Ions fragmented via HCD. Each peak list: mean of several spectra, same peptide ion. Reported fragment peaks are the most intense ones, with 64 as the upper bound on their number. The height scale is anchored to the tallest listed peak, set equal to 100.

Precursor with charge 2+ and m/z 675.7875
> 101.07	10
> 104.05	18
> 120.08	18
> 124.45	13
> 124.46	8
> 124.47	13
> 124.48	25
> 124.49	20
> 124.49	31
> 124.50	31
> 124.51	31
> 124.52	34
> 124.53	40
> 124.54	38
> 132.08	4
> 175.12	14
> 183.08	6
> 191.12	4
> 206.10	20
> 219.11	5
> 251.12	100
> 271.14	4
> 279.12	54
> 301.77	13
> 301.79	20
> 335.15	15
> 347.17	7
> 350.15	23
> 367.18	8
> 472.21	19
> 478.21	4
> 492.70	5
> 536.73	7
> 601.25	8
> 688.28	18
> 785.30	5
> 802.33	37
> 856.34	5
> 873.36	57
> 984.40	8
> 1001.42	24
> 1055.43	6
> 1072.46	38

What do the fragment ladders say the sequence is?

Since the precursor at m/z 675.7875 has charge 2+, its neutral mass is 1349.560 Da.

For the y series, read from the C-terminus and start from water plus a proton (19.018):
y1 175.12: +156.10 = R
y? 335.15: +160.03 = a mass that would fit C + G
y? 472.21: +137.06 = H
y? 601.25: +129.04 = E
y? 688.28: +87.03 = S
y? 802.33: +114.05 = N
y? 873.36: +71.03 = A
y? 1001.42: +128.06 = Q
y? 1072.46: +71.04 = A
From the last y ion up to MH+: 278.11 = a mass that would fit D + Y, or F + M

b ladder (N-terminus first), start = proton (1.007):
b2 279.12: +278.11 = a mass that would fit F + M
b3 350.15: +71.03 = A
b4 478.21: +128.06 = Q

Combined: [278.11]AQANSEH[160.03]R. These steps give only the mass of each gap.

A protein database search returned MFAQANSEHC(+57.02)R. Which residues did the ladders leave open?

The gap of 278.11 is MF, calculated 278.109.
The gap of 160.03 is C(+57.02), calculated 160.031.
Whole peptide: calculated 1349.560 Da, measured 1349.560.

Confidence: high, 99%
Ions assigned: 251.12 is a2, 873.36 is y7, 279.12 is b2, 1072.46 is y9, 802.33 is y6, 1001.42 is y8, 350.15 is b3, 472.21 is y3, 104.05 is M immonium, 120.08 is F immonium, 688.28 is y5, 335.15 is y2, 175.12 is y1, 101.07 is Q immonium, 601.25 is y4, 984.40 is y8-NH3, 536.73 is y9 2+, 347.17 is internal-FAQ, 1055.43 is y9-NH3, 785.30 is y6-NH3, 219.11 is internal-FA, 492.70 is y8-NH3 2+, 856.34 is y7-NH3, 271.14 is internal-AQA, 191.12 is internal-FA-CO, 478.21 is b4